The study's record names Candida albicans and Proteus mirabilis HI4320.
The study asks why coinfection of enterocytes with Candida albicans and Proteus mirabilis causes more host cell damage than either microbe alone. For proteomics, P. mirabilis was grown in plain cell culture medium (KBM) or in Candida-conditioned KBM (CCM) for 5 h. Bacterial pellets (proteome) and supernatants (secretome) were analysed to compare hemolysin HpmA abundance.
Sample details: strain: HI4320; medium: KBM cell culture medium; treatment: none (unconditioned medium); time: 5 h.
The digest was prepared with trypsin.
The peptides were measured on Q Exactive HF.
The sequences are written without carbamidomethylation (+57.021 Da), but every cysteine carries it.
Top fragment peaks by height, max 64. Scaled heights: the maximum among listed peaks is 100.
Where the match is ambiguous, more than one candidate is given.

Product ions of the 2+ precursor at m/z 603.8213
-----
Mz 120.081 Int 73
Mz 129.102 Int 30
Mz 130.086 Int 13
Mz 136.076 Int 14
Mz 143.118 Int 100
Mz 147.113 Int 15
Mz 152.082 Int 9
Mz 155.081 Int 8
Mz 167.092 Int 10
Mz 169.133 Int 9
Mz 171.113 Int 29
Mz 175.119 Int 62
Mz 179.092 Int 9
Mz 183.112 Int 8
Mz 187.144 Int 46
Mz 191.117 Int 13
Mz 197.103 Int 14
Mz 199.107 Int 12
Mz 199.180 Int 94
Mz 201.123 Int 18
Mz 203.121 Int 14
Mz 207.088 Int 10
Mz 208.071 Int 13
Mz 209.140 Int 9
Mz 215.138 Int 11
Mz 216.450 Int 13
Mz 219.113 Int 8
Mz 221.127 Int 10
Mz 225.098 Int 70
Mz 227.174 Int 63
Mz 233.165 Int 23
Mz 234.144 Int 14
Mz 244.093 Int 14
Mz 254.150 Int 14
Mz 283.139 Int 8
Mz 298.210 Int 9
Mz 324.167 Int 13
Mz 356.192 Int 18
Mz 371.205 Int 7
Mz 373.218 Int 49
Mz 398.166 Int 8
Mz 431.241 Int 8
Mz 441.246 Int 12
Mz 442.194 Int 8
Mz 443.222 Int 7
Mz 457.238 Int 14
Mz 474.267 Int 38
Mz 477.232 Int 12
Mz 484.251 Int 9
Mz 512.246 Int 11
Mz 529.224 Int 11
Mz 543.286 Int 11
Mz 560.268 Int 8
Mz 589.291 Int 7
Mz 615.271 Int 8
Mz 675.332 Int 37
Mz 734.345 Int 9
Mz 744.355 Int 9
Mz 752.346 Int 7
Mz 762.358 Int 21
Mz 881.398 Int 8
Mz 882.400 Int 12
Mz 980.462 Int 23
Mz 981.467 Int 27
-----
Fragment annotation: 199.180 [a2] | 120.081 [F immonium] | 227.174 [b2] | 675.332 [y6] | 129.102 [y1-H2O] | 981.467 [y9 13C] | 980.462 [y9] | 762.358 [y7] | 147.113 [y1] | 234.144 [y2] | 130.086 [y1-NH3] | 477.232 [y4] | 529.224 [int. PTNES] | 298.210 [b3] | 744.355 [y7-H2O] | 442.194 [int. PTNE] | 560.268 [y5-H2O]
Peptide candidates:
1. LLAFSPTNESK (prob. 99%)
Modifications: none; Calculated monoisotopic mass: 1205.6292 Da; Explained intensity: 36%; Protein: Phage protein (PMI0950, B4ETH1); Taxon: Proteus mirabilis; Observed mass: 1205.628 Da